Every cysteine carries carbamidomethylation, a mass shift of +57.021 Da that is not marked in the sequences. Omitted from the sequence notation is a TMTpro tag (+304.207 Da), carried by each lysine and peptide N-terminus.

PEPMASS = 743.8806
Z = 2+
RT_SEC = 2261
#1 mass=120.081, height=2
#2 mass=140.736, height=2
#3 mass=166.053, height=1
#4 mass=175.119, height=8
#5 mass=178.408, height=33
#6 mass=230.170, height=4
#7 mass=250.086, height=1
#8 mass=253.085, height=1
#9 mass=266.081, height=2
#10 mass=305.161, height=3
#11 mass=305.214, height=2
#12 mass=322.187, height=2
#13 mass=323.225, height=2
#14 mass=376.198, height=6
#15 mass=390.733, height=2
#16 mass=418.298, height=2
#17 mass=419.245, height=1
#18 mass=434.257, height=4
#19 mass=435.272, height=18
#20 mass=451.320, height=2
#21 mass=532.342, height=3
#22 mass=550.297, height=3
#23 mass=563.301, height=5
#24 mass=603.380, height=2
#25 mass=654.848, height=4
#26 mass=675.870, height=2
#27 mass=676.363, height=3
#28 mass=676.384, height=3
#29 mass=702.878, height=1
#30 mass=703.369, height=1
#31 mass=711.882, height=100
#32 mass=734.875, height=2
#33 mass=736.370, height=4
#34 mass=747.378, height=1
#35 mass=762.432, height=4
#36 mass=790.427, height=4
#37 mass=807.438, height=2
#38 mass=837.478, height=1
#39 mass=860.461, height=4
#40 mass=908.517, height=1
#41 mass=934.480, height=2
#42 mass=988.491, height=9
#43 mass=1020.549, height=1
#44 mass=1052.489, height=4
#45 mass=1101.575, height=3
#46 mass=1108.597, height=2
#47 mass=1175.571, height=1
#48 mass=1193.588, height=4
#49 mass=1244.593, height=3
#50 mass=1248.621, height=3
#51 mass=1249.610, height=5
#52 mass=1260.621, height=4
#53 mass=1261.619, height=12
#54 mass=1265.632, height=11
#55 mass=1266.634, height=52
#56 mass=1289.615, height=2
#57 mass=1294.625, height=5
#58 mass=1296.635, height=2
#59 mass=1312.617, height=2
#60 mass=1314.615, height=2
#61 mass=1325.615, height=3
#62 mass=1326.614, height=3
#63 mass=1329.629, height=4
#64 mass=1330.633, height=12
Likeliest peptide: EELNM(+15.99)DLFR (0.99)
Modifications: oxidation on M5
Molecular formula: C58[13C]7H104N14[15N]2O21S
Calculated monoisotopic mass: 1485.7458 Da
Matched intensity: 46%
Cleavages seen: 8 of 8
From protein: Endoplasmic reticulum chaperone BiP (HSPA5, P11021)
Protein positions: 328-336
Residues whose order the peaks leave open: none
Fragment matches:
120.081,imm F
175.119,y1
305.161,y2-NH3
305.214,cleaved tag
322.187,y2
434.257,b1
435.272,y3
550.297,y4
563.301,b2
676.384,b3
711.882,p-CH4SO 2+
734.875,p-H2O 2+
747.378,y6-CH4SO
762.432,a4
790.427,b4
860.461,y7-CH4SO
988.491,b6-CH4SO
1052.489,b6
1101.575,b7-CH4SO
1294.625,b8-H2O

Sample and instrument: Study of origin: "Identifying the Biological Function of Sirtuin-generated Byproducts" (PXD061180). In terms of species, the sample is from Homo sapiens. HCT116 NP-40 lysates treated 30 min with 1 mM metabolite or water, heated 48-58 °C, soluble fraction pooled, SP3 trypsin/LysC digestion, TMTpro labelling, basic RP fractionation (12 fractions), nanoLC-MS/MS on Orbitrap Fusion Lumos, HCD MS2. Recorded for this sample: strain: HCT116; material: cell lysate; extract: soluble fraction after 48-58 °C heat gradient; multiplexed treatments: water control, O-acetyl-ADP-ribose, ADP-ribose, nicotinamide, NAD, AMP (1 mM each). Digestion of the proteins employed trypsin. Fragmentation was carried out by HCD, with Orbitrap Fusion Lumos as the instrument.